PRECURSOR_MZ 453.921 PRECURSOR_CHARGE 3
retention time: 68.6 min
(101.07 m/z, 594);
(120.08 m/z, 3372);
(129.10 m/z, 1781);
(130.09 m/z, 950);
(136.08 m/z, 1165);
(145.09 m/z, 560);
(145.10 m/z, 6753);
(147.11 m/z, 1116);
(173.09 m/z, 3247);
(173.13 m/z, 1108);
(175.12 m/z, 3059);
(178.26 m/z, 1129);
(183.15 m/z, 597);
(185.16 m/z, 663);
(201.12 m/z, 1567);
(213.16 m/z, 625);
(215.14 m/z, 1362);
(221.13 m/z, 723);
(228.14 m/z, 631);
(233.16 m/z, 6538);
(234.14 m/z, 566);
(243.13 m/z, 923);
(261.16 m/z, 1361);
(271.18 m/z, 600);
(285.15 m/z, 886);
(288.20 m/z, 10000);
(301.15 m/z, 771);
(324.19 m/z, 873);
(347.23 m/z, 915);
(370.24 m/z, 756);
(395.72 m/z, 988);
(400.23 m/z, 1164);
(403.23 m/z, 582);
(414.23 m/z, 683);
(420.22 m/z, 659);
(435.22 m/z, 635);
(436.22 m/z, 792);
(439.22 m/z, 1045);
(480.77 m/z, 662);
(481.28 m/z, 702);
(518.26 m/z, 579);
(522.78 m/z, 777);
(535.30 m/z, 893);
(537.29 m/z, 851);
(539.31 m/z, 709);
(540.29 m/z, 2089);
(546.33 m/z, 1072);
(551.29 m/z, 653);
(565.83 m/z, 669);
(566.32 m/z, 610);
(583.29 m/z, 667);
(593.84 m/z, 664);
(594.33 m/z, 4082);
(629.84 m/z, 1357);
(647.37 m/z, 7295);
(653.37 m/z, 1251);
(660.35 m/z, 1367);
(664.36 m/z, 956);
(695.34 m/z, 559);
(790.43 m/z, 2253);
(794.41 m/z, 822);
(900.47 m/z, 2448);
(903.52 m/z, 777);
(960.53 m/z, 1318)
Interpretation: TAGGIGLHIHN(+0.98)IR [firm]
Mods: deamidation on N11 | Formula: C59H98N20O17 | Matched intensity: 41% | Bond coverage: 10 of 12 | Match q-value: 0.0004 | Precursor neutral mass: 1358.741 Da | Order not shown by the fragments: T1-A2, G4-I5
Peak assignments: a2 145.10 | b2 173.09 | y1 175.12 | int GGI 228.14 | y2-NH3 271.18 | int GGIG 285.15 | y2 288.20 | y6++ 395.72 | y3 403.23 | y8++ 480.77 | y8++ 13C 481.28 | y4 540.29 | y10++ 565.83 | y11++ 594.33 | y5 653.37 | y6 790.43 | y7 903.52 | y8 960.53

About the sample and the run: Recorded for this sample: organism: Saccharomyces cerevisiae. For digestion, trypsin was used. The method of fragmentation was HCD.